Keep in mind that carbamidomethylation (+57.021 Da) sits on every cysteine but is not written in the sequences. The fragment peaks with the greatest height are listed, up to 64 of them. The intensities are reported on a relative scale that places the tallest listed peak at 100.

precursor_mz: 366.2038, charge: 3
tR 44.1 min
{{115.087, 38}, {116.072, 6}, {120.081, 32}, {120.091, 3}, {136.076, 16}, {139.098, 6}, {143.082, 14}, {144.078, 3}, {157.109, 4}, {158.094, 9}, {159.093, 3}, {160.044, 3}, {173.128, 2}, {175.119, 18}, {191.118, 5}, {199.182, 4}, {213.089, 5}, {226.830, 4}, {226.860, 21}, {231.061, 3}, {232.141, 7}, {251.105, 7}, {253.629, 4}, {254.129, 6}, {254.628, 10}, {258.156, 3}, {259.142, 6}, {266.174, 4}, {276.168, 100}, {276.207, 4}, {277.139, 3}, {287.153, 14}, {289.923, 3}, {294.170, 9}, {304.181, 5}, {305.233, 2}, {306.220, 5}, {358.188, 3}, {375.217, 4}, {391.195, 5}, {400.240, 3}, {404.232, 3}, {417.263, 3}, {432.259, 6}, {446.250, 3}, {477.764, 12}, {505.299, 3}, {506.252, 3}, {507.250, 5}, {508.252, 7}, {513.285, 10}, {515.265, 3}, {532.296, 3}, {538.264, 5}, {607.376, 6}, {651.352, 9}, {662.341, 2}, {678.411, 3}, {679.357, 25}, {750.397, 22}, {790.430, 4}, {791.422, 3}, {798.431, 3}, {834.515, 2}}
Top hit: AAFRLFDTR
Estimated confidence: highly likely
Mods: none
Monoisotopic mass: 1095.5825 Da
Share of listed intensity explained: 51%
Cleavages seen: 8 of 8
From protein: C4a anaphylatoxin (LOC100059239, A0A9L0R7H5)
Position in protein: 1638-1646
Residues the ladder does not order: none
Fragment assignments:
- a2, 115.087
- imm F, 120.081
- b2, 143.082
- y1-H2O, 157.109
- y1-NH3, 158.094
- y1, 175.119
- y2-H2O, 258.156
- y2-NH3, 259.142
- y2, 276.168
- internal-AFR, 375.217
- y3, 391.195
- y6^2+, 404.232
- internal-FRL, 417.263
- b4, 446.250
- y7^2+, 477.764
- y8^2+, 513.285
- y4, 538.264
- y5, 651.352
- y6-NH3, 790.430

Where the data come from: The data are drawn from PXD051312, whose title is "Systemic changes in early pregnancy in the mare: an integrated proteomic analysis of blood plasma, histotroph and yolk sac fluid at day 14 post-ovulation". The biological material was derived from Equus caballus. Protease for the digest: trypsin. Fragmentation type: HCD.